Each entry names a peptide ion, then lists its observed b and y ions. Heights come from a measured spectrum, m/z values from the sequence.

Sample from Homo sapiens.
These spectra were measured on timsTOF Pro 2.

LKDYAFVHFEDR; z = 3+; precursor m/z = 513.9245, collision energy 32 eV
290.146 17 y2
352.162 44 y5^2
357.213 17 b3
401.696 24 y6^2
419.188 24 y3
475.230 27 y7^2
487.758 3 b8^2
510.749 51 y8^2
520.277 15 b4
566.257 90 y4
591.314 19 b5
592.280 24 y9^2
649.794 21 y10^2
683.327 20 b11^2
703.316 100 y5
713.841 18 y11^2
738.382 16 b6
802.384 39 y6
837.451 14 b7
949.453 53 y7
1020.490 42 y8
1183.553 19 y9
1298.580 2 y10

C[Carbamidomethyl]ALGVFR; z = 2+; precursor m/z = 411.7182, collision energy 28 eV
232.075 22 b2
322.187 9 y2
345.159 10 b3
421.256 9 y3
478.277 100 y4
591.361 92 y5
662.398 91 y6

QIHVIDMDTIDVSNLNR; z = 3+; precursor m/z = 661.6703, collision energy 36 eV
353.698 21 b6^2
379.209 21 b3
402.246 21 y3
465.754 11 y8^2
476.731 18 b8^2
478.277 14 b4
516.278 27 y9^2
516.289 26 y4
527.255 18 b9^2
583.797 20 b10^2
591.361 14 b5
603.321 97 y5
641.311 18 b11^2
702.389 55 y6
706.388 22 b6
791.383 2 b14^2
817.416 100 y7
837.429 12 b7
930.500 11 y8
952.456 46 b8
1031.548 7 y9
1053.503 17 b9
1146.575 18 y10
1166.587 9 b10
1281.614 9 b11

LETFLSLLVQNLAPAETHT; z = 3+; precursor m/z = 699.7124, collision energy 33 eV
328.156 19 y6^2
487.215 16 y4
558.252 33 y5
604.334 43 b5
647.344 73 y12^2
655.305 100 y6
691.366 59 b6
726.342 52 y7
804.450 40 b7
917.534 40 b8
953.469 40 y9
1016.603 35 b9
1081.527 29 y10

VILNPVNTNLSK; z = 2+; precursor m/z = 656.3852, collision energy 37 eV
234.145 26 y2
347.229 38 y3
440.287 35 b4
461.272 34 y4
562.320 58 y5
676.362 17 y6
775.431 68 y7
872.484 100 y8
965.541 20 b9
986.527 43 y9
1099.611 21 y10